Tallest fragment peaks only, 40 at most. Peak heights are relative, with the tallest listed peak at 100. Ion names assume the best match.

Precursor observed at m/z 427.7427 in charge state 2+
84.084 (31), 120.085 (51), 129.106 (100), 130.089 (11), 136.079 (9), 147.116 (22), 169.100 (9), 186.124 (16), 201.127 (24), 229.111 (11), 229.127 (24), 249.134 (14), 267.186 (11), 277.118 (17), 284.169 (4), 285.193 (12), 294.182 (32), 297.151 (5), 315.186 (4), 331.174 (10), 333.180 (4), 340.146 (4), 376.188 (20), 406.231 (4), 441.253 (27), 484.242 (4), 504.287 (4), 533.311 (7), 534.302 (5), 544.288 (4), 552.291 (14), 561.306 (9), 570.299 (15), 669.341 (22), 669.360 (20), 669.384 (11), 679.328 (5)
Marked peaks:
- 294.182: y2+
- 441.253: y3+
- 570.299: y4+
- 669.360: y5+
- 186.124: b2+
- 285.193: b3+
- 561.306: b5+
- 169.100: b2-NH3+
- 267.186: b3-H2O+
- 533.311: a5+
- 376.188: VEF internal
Top hit: GKVEFFK
P(correct): 0.98
Modified residues: none; Calculated monoisotopic mass: 853.4698 Da; Matched intensity: 30%; Backbone bonds with an ion: 4 of 6; Neutral mass: 853.471 Da; Order not fixed by the main ion series: G1-K2, F6-K7

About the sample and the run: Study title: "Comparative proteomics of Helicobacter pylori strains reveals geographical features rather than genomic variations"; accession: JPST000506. The sample: organism: Helicobacter pylori. Proteins were digested with trypsin.